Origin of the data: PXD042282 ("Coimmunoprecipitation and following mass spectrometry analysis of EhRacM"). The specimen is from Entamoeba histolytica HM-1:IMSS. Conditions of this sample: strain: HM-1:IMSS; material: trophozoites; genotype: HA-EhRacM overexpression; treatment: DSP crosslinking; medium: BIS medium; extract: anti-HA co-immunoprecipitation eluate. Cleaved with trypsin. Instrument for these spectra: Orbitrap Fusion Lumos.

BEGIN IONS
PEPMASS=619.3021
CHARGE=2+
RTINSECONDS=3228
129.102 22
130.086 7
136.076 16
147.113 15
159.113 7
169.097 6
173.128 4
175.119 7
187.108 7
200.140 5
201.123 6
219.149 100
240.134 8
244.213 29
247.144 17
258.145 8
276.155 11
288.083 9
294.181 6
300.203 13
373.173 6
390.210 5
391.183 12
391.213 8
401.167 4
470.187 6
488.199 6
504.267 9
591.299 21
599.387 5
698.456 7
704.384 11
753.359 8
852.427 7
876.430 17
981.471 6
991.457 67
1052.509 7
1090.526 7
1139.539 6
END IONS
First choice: FVDGDISLDEK (high)
Modified residues: none | Calculated monoisotopic mass: 1236.5874 Da | Cleavages seen: 9 of 10 | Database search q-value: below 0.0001 | From protein: SPRY domain-containing protein (EHI_025470, C4M334) | Species: Entamoeba histolytica | Precursor neutral mass: 1236.590 Da
Assignments:
| m/z | ion |
|---|---|
| 129.102 | y1-H2O |
| 130.086 | y1-NH3 |
| 147.113 | y1 |
| 173.128 | internal IS-CO |
| 201.123 | internal IS |
| 219.149 | a2 |
| 247.144 | b2 |
| 258.145 | y2-H2O |
| 276.155 | y2 |
| 288.083 | internal DGD |
| 373.173 | y3-H2O |
| 391.183 | y3 |
| 401.167 | internal DGDI |
| 504.267 | y4 |
| 591.299 | y5 |
| 704.384 | y6 |
| 876.430 | y8 |
| 991.457 | y9 |
| 1090.526 | y10 |